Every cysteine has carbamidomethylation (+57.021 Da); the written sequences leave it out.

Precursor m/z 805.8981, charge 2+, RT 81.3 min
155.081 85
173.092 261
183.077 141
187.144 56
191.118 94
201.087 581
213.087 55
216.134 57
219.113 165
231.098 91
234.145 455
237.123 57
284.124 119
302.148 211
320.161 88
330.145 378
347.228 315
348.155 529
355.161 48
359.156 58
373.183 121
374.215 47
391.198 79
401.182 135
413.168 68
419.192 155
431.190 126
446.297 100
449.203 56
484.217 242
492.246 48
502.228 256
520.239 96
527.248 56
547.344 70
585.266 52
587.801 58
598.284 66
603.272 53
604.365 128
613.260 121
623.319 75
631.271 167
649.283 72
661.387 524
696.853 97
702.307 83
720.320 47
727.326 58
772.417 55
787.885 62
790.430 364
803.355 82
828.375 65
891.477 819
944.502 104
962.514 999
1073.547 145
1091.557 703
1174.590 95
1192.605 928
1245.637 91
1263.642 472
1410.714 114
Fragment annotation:
234.145  y2 +SK
347.228  y3 +I
446.297  y4 +V
547.344  y5 +T
604.365  y6 +G
661.387  y7 +G
790.430  y8 +E
891.477  y9 +T
962.514  y10 +A
1091.557  y11 +E
1192.605  y12 +T
1263.642  y13 +A
1410.714  y14 +F
201.087  b2 +EA
348.155  b3 +F
419.192  b4 +A
520.239  b5 +T
649.283  b6 +E
720.320  b7 +A
216.134  y2-H2O
772.417  y8-H2O
944.502  y10-H2O
1073.547  y11-H2O
1174.590  y12-H2O
587.801  y12-H2O++
1245.637  y13-H2O
623.319  y13-H2O++
696.853  y14-H2O++
183.077  b2-H2O
330.145  b3-H2O
401.182  b4-H2O
502.228  b5-H2O
631.271  b6-H2O
702.307  b7-H2O
803.355  b8-H2O
173.092  a2
320.161  a3
391.198  a4
492.246  a5
191.118  internal AF-CO
213.087  internal TE-H2O
219.113  internal AF
231.098  internal TE
359.156  internal ATEG
449.203  internal FATE
Shortlist:
1. EAFATEATEGGTVISK: 0.99
Modifications: none | Molecular formula: C69H111N17O27 | Monoisotopic mass: 1609.7835 Da | Mass error: -1.2 ppm | Intensity explained: 86% | Backbone bonds with an ion: 13 of 15 | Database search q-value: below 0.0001 | Source protein: Oxaloacetate decarboxylase alpha chain (oadA, O67544) | Location: 522-537 | Protein's organism: Aquifex aeolicus | Stretches of unproven order: E1-A2, S15-K16

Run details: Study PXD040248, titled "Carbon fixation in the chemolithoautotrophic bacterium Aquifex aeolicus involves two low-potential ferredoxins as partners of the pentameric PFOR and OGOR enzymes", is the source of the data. Organism(s): Aquifex aeolicus. Experimental condition: strain: VF5; material: cells; medium: SME mineral medium with H2/CO2 and thiosulfate; time: late exponential phase; extract: soluble fraction. Protease for the digest: trypsin. Mass spectrometer Q Exactive, fragmentation HCD.